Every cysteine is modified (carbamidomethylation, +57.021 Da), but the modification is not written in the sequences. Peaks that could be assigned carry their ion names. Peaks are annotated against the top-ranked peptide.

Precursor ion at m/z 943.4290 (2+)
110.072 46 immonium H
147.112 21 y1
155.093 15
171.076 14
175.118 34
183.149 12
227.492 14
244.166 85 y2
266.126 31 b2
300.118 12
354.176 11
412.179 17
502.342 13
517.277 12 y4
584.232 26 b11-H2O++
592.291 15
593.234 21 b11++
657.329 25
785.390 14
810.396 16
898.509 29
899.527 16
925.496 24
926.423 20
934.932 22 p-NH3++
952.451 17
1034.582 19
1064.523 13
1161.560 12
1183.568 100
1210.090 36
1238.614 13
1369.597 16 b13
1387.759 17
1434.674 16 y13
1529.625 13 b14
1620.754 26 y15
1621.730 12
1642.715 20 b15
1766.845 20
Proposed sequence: HQDAGSCEVNSLACLPK [90%]
Modified residues: only the fixed ones
Elemental formula: C76H124N24O28S2
Calculated monoisotopic mass: 1884.8458 Da
Precursor error: -1.3 ppm
Explained intensity: 39%
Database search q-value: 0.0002
Protein: Amine oxidase [copper-containing] 3 (AOC3, Q9TTK6)
Residues: 728-744
Organism: Bos taurus

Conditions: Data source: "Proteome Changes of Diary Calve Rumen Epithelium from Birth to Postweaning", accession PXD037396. Material from Bos taurus was analysed. Rumen epithelium ground in liquid nitrogen, lysed in urea buffer, reduced, alkylated, acetone precipitated, trypsin digested and C18 desalted. Label-free nanoLC-MS/MS on a C18 column with a Q Exactive HF, data-dependent top-40 HCD. Sample details: strain: Holstein; material: rumen epithelium. The peptides come from proteins digested with trypsin. Data were collected with HCD fragmentation on Q Exactive HF.